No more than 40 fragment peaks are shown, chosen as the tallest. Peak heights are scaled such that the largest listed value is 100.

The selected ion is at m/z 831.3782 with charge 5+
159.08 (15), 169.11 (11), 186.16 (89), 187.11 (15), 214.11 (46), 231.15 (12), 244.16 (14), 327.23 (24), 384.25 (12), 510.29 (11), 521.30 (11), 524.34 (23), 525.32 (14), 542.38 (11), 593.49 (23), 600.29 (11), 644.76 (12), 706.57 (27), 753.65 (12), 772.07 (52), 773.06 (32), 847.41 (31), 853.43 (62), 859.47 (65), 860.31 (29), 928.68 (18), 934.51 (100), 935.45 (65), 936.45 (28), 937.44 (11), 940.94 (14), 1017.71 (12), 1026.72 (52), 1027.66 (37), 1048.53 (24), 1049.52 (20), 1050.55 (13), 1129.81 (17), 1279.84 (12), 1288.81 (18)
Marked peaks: 521.30 y5, 934.51 y9, 1048.53 y10, 593.49 y11++, 706.57 y13++, 772.07 y14++, 928.68 y17++, 1026.72 y19++, 859.47 y24+++, 214.11 b2, 327.23 b3, 384.25 b4, 186.16 a2, 542.38 a5, 159.08 W immonium, 935.45 y9 M+1, 1049.52 y10 M+1
Possible identities:
* NVLGWQDANSTEFDPTTSHPVVVDMPEHNPGQMGGTMR selected as M+1 [0.40]
* NVLGWQDANSTEFDPTTSHPVVVDMPEHNPGQ(+0.98)MGGTMR [0.15]
* NVLGWQDANSTEFDPTTSHPVVVDMPEHN(+0.98)PGQMGGTMR [0.15]
* something else [0.30]
Observed mass: 4151.855 Da (M+1 peak)

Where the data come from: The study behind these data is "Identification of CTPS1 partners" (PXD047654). Sample from Homo sapiens. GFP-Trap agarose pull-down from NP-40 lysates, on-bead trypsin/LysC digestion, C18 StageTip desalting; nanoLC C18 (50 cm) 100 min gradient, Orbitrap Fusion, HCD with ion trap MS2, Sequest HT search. Conditions of this sample: strain: HEK293T; material: cells; extract: GFP-Trap immunoprecipitate, on-bead tryptic digest. Protein digestion was performed with trypsin. Spectra were recorded on Orbitrap Fusion using HCD fragmentation. Expect fragment mass errors of up to 0.5 m/z.